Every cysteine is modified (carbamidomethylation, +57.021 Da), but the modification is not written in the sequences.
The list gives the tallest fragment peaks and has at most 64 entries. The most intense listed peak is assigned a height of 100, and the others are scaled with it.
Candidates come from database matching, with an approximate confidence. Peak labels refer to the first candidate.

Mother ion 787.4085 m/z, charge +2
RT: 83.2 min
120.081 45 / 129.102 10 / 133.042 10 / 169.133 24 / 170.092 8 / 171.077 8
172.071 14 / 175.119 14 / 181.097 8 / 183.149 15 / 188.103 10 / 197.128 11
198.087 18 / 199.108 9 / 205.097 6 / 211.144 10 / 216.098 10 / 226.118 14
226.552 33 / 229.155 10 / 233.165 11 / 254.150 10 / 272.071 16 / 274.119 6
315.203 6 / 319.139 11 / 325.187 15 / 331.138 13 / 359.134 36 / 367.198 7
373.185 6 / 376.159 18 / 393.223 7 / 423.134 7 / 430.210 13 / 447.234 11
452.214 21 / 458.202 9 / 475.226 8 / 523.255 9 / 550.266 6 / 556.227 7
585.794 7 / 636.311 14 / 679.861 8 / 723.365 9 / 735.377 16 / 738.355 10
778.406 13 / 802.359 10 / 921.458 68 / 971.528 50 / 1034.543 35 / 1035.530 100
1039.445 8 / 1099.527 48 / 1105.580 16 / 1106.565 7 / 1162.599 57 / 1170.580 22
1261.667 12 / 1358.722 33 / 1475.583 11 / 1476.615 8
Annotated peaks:
175.119  y1
393.223  y3
636.311  y5
735.377  y6
921.458  y7
1034.543  y8
1105.580  y9
1162.599  y10
1261.667  y11
1358.722  y12
679.861  y12++
216.098  b2
198.087  b2-H2O
452.214  b5-NH3
523.255  b6-NH3
1035.530  b10-NH3
188.103  a2
778.406  parent-H2O++
169.133  internal PV-CO
197.128  internal PV
254.150  internal PVG
325.187  internal PVGA
120.081  imm F
Putative IDs:
1. QSPVGAIWVNEAFR, 99%
Theoretical neutral mass: 1572.8049 Da
Explained intensity: 51%
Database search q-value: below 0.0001
Protein match: Uncharacterized protein involved in the oxidation of intracellular sulfur (Ferpe_0828, H9UBQ1)
Residues: 14-27
Species: Fervidobacterium pennivorans
Neutral mass: 1572.802 Da

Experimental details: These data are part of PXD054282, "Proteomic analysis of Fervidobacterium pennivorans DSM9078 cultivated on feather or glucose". The biological material was derived from Fervidobacterium pennivorans DSM 9078. Sample conditions: strain: DSM 9078; genome: CP003260. Digested with trypsin. Measurements were performed with Orbitrap Exploris 480 as the instrument.